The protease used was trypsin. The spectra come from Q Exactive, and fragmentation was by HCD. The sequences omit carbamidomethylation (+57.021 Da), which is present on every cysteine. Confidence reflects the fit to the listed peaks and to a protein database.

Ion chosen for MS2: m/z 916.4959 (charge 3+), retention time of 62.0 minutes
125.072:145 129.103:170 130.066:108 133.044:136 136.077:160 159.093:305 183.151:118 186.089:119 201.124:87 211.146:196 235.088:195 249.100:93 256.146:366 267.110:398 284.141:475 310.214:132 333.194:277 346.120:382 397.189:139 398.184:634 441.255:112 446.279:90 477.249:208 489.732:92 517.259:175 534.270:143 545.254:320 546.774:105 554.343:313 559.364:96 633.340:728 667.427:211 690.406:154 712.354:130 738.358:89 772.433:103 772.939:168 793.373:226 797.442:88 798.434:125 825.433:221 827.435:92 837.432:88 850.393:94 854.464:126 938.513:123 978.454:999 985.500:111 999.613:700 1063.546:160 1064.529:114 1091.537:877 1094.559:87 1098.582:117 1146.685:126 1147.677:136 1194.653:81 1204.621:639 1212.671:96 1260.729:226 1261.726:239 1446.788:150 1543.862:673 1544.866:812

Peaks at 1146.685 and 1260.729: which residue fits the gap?
The gap equals 114.044 and corresponds to asparagine (N), which has a residue mass of 114.043.

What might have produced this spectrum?
- HEPIGVCGQIIPWNFPLVMLIWK	99%

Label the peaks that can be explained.
m/z 129.103: y(1)-H2O
m/z 133.044: imm. C(cam)
m/z 159.093: imm. W
m/z 183.151: internal-PI-CO
m/z 186.089: internal-GQ
m/z 211.146: internal-PI
m/z 249.100: b(2)-H2O
m/z 256.146: internal-PW-CO
m/z 267.110: b(2)
m/z 284.141: internal-PW
m/z 310.214: internal-PLV
m/z 333.194: y(2)
m/z 346.120: internal-CGQ
m/z 397.189: b(7) 2+
m/z 398.184: internal-PWN
m/z 441.255: internal-PLVM
m/z 446.279: y(3)
m/z 477.249: b(4)
m/z 489.732: b(9) 2+
m/z 534.270: b(5)
m/z 545.254: internal-PWNF
m/z 554.343: internal-PLVML
m/z 559.364: y(4)
m/z 633.340: b(6)
m/z 667.427: internal-PLVMLI
m/z 690.406: y(5)
m/z 772.433: y(12) 2+
m/z 772.939: y(12) 2+ isotope
m/z 793.373: b(7)
m/z 850.393: b(8)
m/z 978.454: b(9)
m/z 999.613: y(8)
m/z 1063.546: a(10)
m/z 1091.537: b(10)
m/z 1146.685: y(9)
m/z 1204.621: b(11)
m/z 1260.729: y(10)
m/z 1261.726: y(10) isotope
m/z 1543.862: y(12)
m/z 1544.866: y(12) isotope

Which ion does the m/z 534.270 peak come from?
m/z 534.270 is due to b(5), that is, the first 5 residues (HEPIG), charge 1+.

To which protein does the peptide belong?
Aldehyde dehydrogenase 1A1 (ALDH1A1, P00352), residues 157 to 179.